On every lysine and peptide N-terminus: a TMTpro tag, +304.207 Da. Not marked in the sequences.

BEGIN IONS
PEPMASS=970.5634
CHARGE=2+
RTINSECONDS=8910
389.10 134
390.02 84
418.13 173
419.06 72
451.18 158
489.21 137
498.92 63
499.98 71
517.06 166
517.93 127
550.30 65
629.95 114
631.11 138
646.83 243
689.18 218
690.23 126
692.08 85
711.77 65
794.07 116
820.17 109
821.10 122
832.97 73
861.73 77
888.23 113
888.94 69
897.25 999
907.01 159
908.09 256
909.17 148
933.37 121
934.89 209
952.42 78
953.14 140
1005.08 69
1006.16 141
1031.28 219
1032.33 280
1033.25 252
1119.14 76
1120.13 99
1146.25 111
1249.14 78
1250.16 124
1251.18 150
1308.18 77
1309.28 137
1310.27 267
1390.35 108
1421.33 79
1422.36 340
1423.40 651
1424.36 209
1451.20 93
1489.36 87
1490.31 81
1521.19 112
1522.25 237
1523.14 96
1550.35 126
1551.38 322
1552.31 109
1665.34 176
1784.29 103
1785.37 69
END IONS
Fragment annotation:
y1 +K 451.18
y2 +V 550.30
b5 820.17
Sequence: VSITDDAIEAAVK, good, 90%
Error: -0.0 ppm; Matched intensity: 3%; Cleavages seen: 3 of 12; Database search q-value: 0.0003; Precursor neutral mass: 1939.112 Da; Order taken from the database: V1-D5, D6-A11

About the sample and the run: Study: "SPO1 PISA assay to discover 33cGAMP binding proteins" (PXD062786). The sample is from Bacillus phage SPO1. Recorded for this sample: material: phage-infected cell lysate; extract: soluble protein after heat treatment (PISA); multiplexed conditions: buffer control, 3′3′-cGAMP 200 µM, 3′3′-cGG 200 µM; heat gradient 48–58 °C. Protease for the digest: trypsin. MS/MS on Orbitrap Eclipse, fragmentation by CID. The fragment scans are low resolution (about ±0.5 m/z).